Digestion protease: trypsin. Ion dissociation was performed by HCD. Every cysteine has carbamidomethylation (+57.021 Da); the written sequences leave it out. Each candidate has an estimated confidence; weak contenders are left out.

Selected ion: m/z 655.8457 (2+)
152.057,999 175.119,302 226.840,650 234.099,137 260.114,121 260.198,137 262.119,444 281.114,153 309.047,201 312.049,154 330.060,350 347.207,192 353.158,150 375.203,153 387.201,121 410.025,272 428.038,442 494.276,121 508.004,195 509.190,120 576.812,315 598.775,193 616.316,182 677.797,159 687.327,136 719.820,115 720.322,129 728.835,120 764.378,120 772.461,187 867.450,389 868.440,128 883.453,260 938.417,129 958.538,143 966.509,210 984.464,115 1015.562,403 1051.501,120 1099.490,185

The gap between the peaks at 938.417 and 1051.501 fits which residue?
A difference of 113.084 is observed; it matches leucine or isoleucine (L/I), residue mass 113.084.

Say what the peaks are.
1015.56,y9
576.81,y10++
772.46,y7
353.16,b4
958.54,y8
260.20,y2
938.42,b9
1051.50,b10

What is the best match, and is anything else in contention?
GTHGWAAEQLLK
Confidence: confident
Alternative assignments: -

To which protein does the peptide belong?
PTS system mannose-specific EIIAB component (manX, P69799), residues 8 to 19.